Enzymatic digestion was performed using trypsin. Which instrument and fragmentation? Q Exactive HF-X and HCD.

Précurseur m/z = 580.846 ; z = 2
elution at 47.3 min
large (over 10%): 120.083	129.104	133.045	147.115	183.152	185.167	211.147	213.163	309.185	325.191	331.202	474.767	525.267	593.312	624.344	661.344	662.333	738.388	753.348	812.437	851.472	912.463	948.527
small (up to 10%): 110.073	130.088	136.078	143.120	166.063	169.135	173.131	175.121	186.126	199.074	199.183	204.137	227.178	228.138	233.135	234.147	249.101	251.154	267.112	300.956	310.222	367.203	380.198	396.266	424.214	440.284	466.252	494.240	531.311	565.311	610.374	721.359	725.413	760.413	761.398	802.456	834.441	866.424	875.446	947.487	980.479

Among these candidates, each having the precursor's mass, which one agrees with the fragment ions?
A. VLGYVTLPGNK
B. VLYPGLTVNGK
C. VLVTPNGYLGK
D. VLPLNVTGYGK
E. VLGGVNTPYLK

D
b and y ions matched to peaks: 5 for A, 6 for B, 6 for C, 10 for D and 5 for E.

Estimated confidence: 99%
Peak labels: y9^2 = 474.767; a2 = 185.167; y7 = 738.388; y9 = 948.527; internal LP-28 = 183.152; internal LP = 211.147; b2 = 213.163; y8 = 851.472; internal PLN = 325.191; y1-18 = 129.104; y6 = 624.344; y1 = 147.115; y2 = 204.137; y1-17 = 130.088; y9-17^2 = 466.252; imm Y = 136.078; internal LN = 228.138; y2-18 = 186.126; y3 = 367.203; y10^2 = 531.311; y8-17 = 834.441; y7-17 = 721.359